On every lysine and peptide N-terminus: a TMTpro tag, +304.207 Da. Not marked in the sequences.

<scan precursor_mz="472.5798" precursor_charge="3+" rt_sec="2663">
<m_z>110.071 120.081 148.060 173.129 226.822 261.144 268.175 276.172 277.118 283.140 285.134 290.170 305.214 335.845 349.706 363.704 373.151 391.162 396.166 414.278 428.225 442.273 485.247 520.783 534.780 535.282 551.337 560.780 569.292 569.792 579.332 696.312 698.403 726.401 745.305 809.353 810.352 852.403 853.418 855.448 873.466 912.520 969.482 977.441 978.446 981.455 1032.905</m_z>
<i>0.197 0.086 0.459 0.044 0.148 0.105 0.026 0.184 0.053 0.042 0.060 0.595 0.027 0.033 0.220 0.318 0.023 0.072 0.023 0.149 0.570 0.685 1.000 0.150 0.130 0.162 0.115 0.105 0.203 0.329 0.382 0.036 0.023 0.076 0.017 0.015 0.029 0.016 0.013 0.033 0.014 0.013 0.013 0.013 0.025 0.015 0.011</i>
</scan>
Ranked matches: {"HHFENVSIE": "99%"}
Modified residues: only the fixed ones
Elemental formula: C57[13C]7H95N15[15N]2O19
Theoretical neutral mass: 1414.7166 Da
Share of listed intensity explained: 78%
Observed mass: 1414.718 Da
Order taken from the database: none
Peaks accounted for: b5^2+ at 485.247 | b1 at 442.273 | b2^2+ at 290.170 | b4^2+ at 428.225 | y1 at 148.060 | b2 at 579.332 | b3^2+ at 363.704 | b7-H2O^2+ at 569.292 | H immonium at 110.071 | b6^2+ isotope at 535.282 | a1 at 414.278 | b6^2+ at 534.780 | a2 at 551.337 | y2 at 261.144 | F immonium at 120.081 | b3 at 726.401 | internal FEN at 391.162 | internal HF at 285.134 | internal FE at 277.118 | b4 at 855.448 | whole tag at 305.214 | a3 at 698.403 | internal FEN-H2O at 373.151 | b5 at 969.482

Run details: Enzyme used for proteolysis: trypsin. What were the spectra measured on? Orbitrap Fusion Lumos.